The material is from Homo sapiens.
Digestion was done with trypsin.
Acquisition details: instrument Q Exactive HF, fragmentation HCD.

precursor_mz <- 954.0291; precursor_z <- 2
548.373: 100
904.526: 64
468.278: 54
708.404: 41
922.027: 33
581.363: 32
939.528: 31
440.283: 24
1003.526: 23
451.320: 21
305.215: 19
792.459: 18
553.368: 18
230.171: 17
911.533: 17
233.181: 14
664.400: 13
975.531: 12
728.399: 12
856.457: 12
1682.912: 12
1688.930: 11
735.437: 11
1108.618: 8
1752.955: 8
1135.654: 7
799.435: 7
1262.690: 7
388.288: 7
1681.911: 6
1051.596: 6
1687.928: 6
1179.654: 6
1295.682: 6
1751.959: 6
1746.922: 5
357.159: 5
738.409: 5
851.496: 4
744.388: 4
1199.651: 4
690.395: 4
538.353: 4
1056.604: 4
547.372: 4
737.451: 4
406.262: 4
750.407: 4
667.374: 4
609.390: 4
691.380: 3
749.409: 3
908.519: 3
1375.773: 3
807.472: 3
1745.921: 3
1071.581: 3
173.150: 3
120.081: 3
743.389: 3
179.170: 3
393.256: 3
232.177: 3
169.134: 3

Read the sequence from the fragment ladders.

The precursor sits at m/z 954.0291 with charge 2+, so the neutral mass is 1906.044 Da.

y series (read from the C-terminus; start 19.018, water plus a proton):
y1 451.320: +432.302 = K(+304.21)
y2 548.373: +97.053 = P
y3 708.404: +160.031 = C(+57.02)
y4 807.472: +99.068 = V
y5 904.526: +97.054 = P
y6 1051.596: +147.070 = F
y7 1108.618: +57.022 = G
y8 1179.654: +71.036 = A
Between the last y ion and the whole peptide (MH+): 727.40 = an unread stretch

b ladder, read from the N-terminal end, beginning with a proton (1.007):
b1 468.278: +467.271 = Y with the terminal +304.21
b2 581.363: +113.085 = L/I
b3 728.399: +147.036 = M(+15.99)
b4 799.435: +71.036 = A
b5 856.457: +57.022 = G
b6 1003.526: +147.069 = F
b8 1199.651: +196.125 = possibly P + V
Difference between MH+ less water and the last b ion: 689.39 = an unread stretch

The peptide in the match is [+304.2071]-YIM[+15.9949]AGFPVC[+57.0215]PK[+304.2071], at 1906.034 Da by calculation. The mass differences alone cannot distinguish L from I.

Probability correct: 0.99
Explained peaks:
| m/z | ion |
|---|---|
| 120.081 | imm. F |
| 305.215 | cleaved tag |
| 357.159 | int(PVC[+57.0215]) |
| 440.283 | a1+ |
| 451.320 | y1+ |
| 468.278 | b1+ |
| 548.373 | y2+ |
| 553.368 | a2+ |
| 581.363 | b2+ |
| 664.400 | b3-CH4SO+ |
| 690.395 | y3-H2O+ |
| 691.380 | y3-NH3+ |
| 708.404 | y3+ |
| 728.399 | b3+ |
| 735.437 | b4-CH4SO+ |
| 792.459 | b5-CH4SO+ |
| 799.435 | b4+ |
| 807.472 | y4+ |
| 856.457 | b5+ |
| 904.526 | y5+ |
| 922.027 | prec-CH4SO++ |
| 939.528 | b6-CH4SO+ |
| 975.531 | a6+ |
| 1003.526 | b6+ |
| 1051.596 | y6+ |
| 1108.618 | y7+ |
| 1135.654 | b8-CH4SO+ |
| 1179.654 | y8+ |
| 1199.651 | b8+ |
| 1262.690 | y9-CH4SO+ |
| 1295.682 | b9-CH4SO+ |
| 1375.773 | y10-CH4SO+ |